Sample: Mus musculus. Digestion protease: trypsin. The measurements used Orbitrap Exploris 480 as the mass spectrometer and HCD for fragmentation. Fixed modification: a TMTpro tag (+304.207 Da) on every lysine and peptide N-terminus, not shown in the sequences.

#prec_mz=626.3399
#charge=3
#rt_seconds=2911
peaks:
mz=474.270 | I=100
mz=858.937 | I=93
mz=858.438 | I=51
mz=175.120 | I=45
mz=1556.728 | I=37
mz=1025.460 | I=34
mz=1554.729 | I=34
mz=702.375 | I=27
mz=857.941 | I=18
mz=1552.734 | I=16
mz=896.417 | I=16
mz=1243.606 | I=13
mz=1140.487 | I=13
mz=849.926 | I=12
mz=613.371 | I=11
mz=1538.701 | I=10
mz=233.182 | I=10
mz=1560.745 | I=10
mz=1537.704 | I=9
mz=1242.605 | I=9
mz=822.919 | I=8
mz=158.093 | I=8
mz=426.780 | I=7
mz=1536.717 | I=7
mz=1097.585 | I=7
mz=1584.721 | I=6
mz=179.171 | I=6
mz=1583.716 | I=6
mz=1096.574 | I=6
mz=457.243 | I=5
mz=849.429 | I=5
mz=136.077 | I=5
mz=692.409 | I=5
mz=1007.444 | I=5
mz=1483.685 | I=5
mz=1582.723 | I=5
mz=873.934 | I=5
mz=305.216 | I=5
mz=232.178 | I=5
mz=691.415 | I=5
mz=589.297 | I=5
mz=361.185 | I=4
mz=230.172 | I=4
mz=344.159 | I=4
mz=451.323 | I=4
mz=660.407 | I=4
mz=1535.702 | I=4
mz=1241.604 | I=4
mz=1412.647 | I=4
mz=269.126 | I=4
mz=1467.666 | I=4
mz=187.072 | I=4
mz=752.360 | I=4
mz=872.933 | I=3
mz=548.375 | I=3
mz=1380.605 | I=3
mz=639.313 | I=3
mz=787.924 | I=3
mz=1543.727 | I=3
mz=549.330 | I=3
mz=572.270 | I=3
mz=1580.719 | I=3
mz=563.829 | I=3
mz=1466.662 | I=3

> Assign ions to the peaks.
175.120 y1+ +R, 361.185 y3+ +GE, 474.270 y4+ +L, 589.297 y5+ +D, 752.360 y6+ +Y, 896.417 y8+ +GS, 1025.460 y9+ +E, 1140.487 y10+ +D, 426.780 b2++ +KD, 702.375 b7++, 158.093 y1-NH3+, 344.159 y3-NH3+, 457.243 y4-NH3+, 572.270 y5-NH3+, 1007.444 y9-H2O+, 136.077 Y immonium, 305.216 tag ion

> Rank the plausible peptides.
* KDEGSYDLGER (prob. 0.99)